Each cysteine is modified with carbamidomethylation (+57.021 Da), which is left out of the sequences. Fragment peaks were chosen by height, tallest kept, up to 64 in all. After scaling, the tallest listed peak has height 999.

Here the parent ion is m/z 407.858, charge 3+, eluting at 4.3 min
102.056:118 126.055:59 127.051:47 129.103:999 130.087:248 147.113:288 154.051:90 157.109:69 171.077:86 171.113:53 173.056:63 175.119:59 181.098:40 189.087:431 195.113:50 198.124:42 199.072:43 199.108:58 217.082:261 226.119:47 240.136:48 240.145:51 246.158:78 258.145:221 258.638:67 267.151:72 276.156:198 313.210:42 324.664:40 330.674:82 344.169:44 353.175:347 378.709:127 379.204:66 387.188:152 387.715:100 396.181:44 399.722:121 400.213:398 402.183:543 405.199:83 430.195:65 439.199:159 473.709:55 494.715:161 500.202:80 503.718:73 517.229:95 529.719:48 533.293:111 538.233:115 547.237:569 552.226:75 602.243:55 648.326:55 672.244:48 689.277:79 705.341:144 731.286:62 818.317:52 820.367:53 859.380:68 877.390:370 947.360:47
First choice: KSEGDGDKEEK
Estimated confidence: very high, 99%
Molecular formula: C48H80N14O23 | Matched intensity: 76% | Bonds covered: 10 of 10
Peak annotations:
  102.056 E immonium
  129.103 y_1-H2O
  130.087 y_1-NH3
  147.113 y_1
  173.056 int GD
  189.087 int SE-CO
  198.124 b_2-H2O
  199.072 int SE-H2O
  199.108 b_2-NH3
  217.082 int SE
  258.145 y_2-H2O
  258.638 y_4-NH3(2+)
  267.151 y_4(2+)
  276.156 y_2
  324.664 y_5(2+)
  344.169 y_6-H2O(2+)
  353.175 y_6(2+)
  387.188 y_3-H2O
  402.183 precursor-NH3(3+)
  405.199 y_3
  430.195 y_8-H2O(2+)
  439.199 y_8(2+)
  473.709 b_9(2+)
  494.715 y_9-H2O(2+)
  500.202 b_5-NH3
  503.718 y_9(2+)
  517.229 b_5
  529.719 b_10-NH3(2+)
  533.293 y_4
  538.233 b_10(2+)
  547.237 y_10(2+)
  648.326 y_5
  672.244 b_7-NH3
  689.277 b_7
  705.341 y_6
  820.367 y_7
  859.380 y_8-H2O
  877.390 y_8

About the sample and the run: The biological source of the sample is Homo sapiens. Recorded for this sample: material: cell line; strain: IGROV1. Protein digestion was performed with trypsin. Fragmentation by HCD.